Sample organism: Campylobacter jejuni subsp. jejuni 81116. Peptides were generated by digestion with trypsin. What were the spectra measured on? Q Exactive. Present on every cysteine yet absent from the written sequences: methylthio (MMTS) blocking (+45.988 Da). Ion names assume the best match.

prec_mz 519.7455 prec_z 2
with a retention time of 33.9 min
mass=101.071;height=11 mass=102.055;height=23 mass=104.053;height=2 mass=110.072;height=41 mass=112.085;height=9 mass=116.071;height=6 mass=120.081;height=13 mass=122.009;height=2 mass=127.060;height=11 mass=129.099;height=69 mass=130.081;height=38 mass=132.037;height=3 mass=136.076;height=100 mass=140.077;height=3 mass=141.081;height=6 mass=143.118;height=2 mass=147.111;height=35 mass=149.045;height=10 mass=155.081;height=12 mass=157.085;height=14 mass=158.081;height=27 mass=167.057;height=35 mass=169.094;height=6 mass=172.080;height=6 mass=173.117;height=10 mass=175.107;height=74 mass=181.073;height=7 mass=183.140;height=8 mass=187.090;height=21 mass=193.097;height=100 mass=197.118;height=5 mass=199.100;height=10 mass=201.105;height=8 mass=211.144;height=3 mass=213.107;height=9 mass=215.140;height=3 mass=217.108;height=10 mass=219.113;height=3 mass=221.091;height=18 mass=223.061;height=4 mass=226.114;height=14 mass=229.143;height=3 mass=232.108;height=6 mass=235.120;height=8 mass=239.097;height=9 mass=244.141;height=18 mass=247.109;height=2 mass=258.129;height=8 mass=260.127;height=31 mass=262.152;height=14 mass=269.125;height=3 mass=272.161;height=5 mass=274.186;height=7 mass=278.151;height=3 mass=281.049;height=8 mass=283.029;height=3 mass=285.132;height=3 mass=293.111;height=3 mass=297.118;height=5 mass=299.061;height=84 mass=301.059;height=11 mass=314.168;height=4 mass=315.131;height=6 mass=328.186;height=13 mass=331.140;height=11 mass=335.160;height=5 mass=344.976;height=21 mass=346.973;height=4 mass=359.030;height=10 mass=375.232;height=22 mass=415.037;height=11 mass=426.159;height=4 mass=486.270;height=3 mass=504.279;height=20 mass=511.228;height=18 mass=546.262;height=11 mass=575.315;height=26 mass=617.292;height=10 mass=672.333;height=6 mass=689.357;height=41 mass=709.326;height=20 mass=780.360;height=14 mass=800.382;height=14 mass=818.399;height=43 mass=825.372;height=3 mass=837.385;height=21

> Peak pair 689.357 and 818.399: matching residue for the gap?
The residue mass of glutamate (E) is 129.043, which matches the gap of 129.042.

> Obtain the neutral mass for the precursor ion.
M = (m/z − 1.00728) × 2 = 1037.476 Da.

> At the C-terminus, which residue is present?
Arginine, symbol R.

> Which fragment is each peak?
262.152 (y2), 375.232 (y3), 504.279 (y4), 575.315 (y5), 689.357 (y6), 818.399 (y7), 221.091 (b2), 244.141 (y2-H2O), 486.270 (y4-H2O), 672.333 (y6-NH3), 800.382 (y7-H2O), 193.097 (a2), 511.228 (precursor-NH3++), 297.118 (internal ENA-H2O), 315.131 (internal ENA), 102.055 (imm E), 136.076 (imm Y)

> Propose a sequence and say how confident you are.
GYENAEISR
Certainty: firm

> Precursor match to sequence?
The theoretical value, m/z 519.7462, yields a relative error of -1.3 ppm.

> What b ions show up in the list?
b2.

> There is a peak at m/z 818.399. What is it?
At m/z 818.399: y7, corresponding to the last 7 residues (ENAEISR), charge 1+.